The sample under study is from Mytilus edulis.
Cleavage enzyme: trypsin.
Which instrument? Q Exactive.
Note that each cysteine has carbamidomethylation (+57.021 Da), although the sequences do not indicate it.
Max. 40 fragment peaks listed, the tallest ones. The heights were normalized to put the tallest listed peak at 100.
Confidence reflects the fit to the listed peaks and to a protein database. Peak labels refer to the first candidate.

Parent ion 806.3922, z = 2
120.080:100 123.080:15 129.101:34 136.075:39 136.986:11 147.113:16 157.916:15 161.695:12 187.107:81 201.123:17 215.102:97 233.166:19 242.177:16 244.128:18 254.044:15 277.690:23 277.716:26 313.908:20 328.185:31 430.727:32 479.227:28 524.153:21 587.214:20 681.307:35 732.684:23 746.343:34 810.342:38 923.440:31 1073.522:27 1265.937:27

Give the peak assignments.
* 147.113 = y1
* 479.227 = y4
* 681.307 = y6
* 810.342 = y7
* 215.102 = b2
* 328.185 = b3
* 129.101 = y1-H2O
* 244.128 = y2-NH3
* 1073.522 = y10-CH4SO
* 187.107 = a2
* 120.080 = imm(F)

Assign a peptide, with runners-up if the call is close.
DVIFDVLEAMAM[Oxidation]NK (0.90) or DVIFDVLEAM[Oxidation]AMNK (0.10)
Positional isomers that this scan does not fully resolve.